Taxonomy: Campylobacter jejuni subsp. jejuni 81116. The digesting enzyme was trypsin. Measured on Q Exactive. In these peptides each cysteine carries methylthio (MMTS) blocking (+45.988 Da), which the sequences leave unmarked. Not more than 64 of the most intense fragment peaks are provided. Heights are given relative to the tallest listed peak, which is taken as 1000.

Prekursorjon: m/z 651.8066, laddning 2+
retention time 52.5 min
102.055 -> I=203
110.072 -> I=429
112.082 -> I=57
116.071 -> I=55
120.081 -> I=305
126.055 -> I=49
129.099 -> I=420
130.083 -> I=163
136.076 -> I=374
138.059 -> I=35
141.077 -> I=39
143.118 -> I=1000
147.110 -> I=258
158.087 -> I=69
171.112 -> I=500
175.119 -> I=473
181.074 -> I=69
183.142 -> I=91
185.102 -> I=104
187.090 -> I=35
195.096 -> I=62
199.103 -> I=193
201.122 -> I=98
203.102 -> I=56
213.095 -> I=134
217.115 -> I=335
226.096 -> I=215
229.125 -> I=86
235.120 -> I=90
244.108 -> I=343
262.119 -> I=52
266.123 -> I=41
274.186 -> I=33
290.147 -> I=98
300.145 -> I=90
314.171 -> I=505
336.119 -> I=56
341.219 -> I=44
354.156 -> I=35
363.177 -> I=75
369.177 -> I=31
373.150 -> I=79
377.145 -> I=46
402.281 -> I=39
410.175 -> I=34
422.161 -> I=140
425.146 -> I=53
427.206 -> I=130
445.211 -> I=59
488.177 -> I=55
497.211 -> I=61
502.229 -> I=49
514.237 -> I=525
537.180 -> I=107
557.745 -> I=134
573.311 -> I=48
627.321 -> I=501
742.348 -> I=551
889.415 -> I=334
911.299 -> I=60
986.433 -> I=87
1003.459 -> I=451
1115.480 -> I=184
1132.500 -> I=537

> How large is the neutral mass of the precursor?
That works out to 1301.599 Da: (m/z − 1.00728) × 2.

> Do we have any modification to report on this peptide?
No, nothing to report.

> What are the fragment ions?
a2 = 143.118 | y6 = 742.348 | y9 = 1132.500 | y4 = 514.237 | y5 = 627.321 | b2 = 171.112 | y1 = 175.119 | y8 = 1003.459 | Imm-H = 110.072 | y7 = 889.415 | Imm-F = 120.081 | Imm-E = 102.055 | y9-NH3 = 1115.480 | y9-H2O²⁺ = 557.745 | y3 = 427.206 | IS internal = 201.122 | y2 = 290.147 | y8-NH3 = 986.433 | y4-NH3 = 497.211 | y7²⁺ = 445.211 | NF internal = 262.119 | y8²⁺ = 502.229 | NFD internal = 377.145 | y3-NH3 = 410.175

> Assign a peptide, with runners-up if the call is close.
AVENFDISHDR 99%